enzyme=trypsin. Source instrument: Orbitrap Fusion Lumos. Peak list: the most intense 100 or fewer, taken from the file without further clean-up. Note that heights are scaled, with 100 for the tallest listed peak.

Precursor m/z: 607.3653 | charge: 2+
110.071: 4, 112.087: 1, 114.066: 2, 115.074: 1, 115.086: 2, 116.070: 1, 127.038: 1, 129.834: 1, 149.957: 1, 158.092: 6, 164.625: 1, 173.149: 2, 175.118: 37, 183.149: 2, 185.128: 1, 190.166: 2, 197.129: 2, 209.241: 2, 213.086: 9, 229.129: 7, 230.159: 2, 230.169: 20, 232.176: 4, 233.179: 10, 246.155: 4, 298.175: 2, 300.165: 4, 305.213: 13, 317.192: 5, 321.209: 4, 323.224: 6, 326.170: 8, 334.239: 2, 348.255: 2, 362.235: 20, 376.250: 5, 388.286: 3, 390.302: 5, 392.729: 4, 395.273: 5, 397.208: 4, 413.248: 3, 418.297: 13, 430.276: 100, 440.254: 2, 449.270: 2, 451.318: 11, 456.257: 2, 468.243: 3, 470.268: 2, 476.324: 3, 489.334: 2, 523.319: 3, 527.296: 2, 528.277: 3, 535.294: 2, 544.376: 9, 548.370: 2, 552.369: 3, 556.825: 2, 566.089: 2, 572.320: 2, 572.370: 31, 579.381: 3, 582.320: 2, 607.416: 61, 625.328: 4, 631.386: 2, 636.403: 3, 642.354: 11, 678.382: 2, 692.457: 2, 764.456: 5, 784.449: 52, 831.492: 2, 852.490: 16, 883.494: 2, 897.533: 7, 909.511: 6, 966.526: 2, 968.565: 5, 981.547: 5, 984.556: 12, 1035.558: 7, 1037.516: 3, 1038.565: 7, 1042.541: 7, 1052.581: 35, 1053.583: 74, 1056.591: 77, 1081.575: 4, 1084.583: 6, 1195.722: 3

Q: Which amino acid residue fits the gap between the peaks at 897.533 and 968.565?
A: Here the gap is 71.032, a match for alanine (A) with its residue mass of 71.037.

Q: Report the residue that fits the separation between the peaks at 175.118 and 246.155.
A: Delta = 71.037; match: alanine (A) (residue mass 71.037).

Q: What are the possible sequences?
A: (+304.21)-GPLPDLAAR (0.99)

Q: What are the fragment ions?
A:
430.276: y4
784.449: b5
175.118: y1
572.370: b3
362.235: b1
852.490: y8
305.213: intact tag
642.354: y6
544.376: a3
213.086: internal PD
326.170: internal LPD
229.129: y2-NH3
897.533: b6
158.092: y1-NH3
317.192: y3
968.565: b7
300.165: y3-NH3
625.328: y6-NH3
397.208: internal PDLA
246.155: y2
468.243: internal PDLAA
413.248: y4-NH3
528.277: y5-NH3
334.239: a1
527.296: y5-H2O
185.128: internal LA
112.087: R-NH3 immonium

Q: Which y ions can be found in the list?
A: y1, y2, y3, y4, y6 and y8.

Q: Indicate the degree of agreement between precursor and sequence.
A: Theoretical m/z = 607.3648, thus error = +0.8 ppm.

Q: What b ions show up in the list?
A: b1, b3, b5, b6 and b7.